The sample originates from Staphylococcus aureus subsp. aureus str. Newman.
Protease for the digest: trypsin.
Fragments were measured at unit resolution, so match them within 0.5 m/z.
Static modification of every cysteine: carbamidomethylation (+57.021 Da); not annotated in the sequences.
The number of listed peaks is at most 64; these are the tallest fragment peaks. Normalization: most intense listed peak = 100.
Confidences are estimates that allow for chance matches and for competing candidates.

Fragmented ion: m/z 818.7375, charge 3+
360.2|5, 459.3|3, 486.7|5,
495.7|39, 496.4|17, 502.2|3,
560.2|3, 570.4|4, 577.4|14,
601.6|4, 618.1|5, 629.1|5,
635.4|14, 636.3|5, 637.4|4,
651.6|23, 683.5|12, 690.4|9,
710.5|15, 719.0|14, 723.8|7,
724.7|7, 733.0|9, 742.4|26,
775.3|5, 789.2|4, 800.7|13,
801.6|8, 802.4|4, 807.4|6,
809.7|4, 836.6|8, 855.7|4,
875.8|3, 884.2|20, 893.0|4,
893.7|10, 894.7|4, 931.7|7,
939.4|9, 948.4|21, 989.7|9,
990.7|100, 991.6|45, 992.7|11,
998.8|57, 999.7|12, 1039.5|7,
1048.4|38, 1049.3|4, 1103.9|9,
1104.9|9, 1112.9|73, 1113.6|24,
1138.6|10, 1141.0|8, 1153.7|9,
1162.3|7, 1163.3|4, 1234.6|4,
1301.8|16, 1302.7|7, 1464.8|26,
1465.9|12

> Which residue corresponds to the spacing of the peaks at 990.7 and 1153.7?
The distance between the peaks is 163.0, which fits the residue mass of tyrosine (Y), 163.1.

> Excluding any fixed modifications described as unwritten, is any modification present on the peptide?
Negative.

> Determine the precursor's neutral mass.
2453.191 Da, i.e. (m/z − 1.00728) × 3.

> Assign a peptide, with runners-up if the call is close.
- MVEVTQGAHANYYPGNSPLHLR, 0.99

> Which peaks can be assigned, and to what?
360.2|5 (b3), 459.3|3 (b4), 486.7|5 (unknown),
495.7|39 (unknown), 496.4|17 (unknown), 502.2|3 (unknown),
560.2|3 (b5), 570.4|4 (unknown), 577.4|14 (y10(2+)),
601.6|4 (unknown), 618.1|5 (unknown), 629.1|5 (unknown),
635.4|14 (y5), 636.3|5 (y5 13C), 637.4|4 (unknown),
651.6|23 (b12(2+)), 683.5|12 (unknown), 690.4|9 (unknown),
710.5|15 (unknown), 719.0|14 (unknown), 723.8|7 (unknown),
724.7|7 (unknown), 733.0|9 (b13(2+)), 742.4|26 (y20(3+) or y13-H2O(2+)),
775.3|5 (unknown), 789.2|4 (unknown), 800.7|13 (unknown),
801.6|8 (unknown), 802.4|4 (unknown), 807.4|6 (unknown),
809.7|4 (unknown), 836.6|8 (y7), 855.7|4 (y15(2+)),
875.8|3 (unknown), 884.2|20 (y16(2+)), 893.0|4 (unknown),
893.7|10 (y8), 894.7|4 (y8 13C), 931.7|7 (unknown),
939.4|9 (unknown), 948.4|21 (y17(2+)), 989.7|9 (y18-H2O(2+)),
990.7|100 (y9), 991.6|45 (y9 13C), 992.7|11 (unknown),
998.8|57 (y18(2+)), 999.7|12 (unknown), 1039.5|7 (unknown),
1048.4|38 (y19(2+)), 1049.3|4 (unknown), 1103.9|9 (unknown),
1104.9|9 (unknown), 1112.9|73 (y20(2+)), 1113.6|24 (unknown),
1138.6|10 (b11), 1141.0|8 (unknown), 1153.7|9 (y10),
1162.3|7 (y21(2+)), 1163.3|4 (unknown), 1234.6|4 (unknown),
1301.8|16 (b12), 1302.7|7 (b12 13C), 1464.8|26 (b13),
1465.9|12 (b13 13C)

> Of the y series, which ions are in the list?
y5, y7, y8, y9, y10, y15, y16, y17, y18, y19, y20 and y21.

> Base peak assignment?
The signal at m/z 990.7 is annotated y9: the last 9 residues (PGNSPLHLR), charge 1+.